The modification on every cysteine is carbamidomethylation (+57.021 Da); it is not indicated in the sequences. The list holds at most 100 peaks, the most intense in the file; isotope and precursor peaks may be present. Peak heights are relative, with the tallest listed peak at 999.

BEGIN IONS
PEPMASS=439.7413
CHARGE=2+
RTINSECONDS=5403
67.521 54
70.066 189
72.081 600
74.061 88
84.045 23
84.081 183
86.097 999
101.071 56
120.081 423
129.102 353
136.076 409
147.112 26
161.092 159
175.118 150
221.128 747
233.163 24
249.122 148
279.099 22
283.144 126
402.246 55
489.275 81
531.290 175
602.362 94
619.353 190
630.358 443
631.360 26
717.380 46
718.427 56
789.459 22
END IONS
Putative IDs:
1. TFVENLR (prob. 95%)
Modified residues: none
Calculated monoisotopic mass: 877.4658 Da
Cleavages seen: 4 of 6
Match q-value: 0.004
Source protein: Hydroxypyruvate isomerase (hyi, Q88F02)
Neutral mass: 877.468 Da
Residues whose order the peaks leave open: T1-F2, N5-L6
Annotated peaks:
- imm V, 72.081
- a1, 74.061
- imm E-H2O, 84.045
- imm L/I, 86.097
- imm F, 120.081
- y1, 175.118
- a2, 221.128
- b2, 249.122
- y3, 402.246
- y4, 531.290
- y5, 630.358
- y5 M+1, 631.360

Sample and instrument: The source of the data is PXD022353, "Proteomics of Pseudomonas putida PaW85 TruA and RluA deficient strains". Source species: Pseudomonas putida KT2440. Sample conditions: strain: PaW85 (KT2440 isogenic); material: whole cells; genotype: wild type; medium: M9 glucose + casamino acids; time: mid-log phase. The digesting enzyme was trypsin. Instrument: LTQ Orbitrap XL.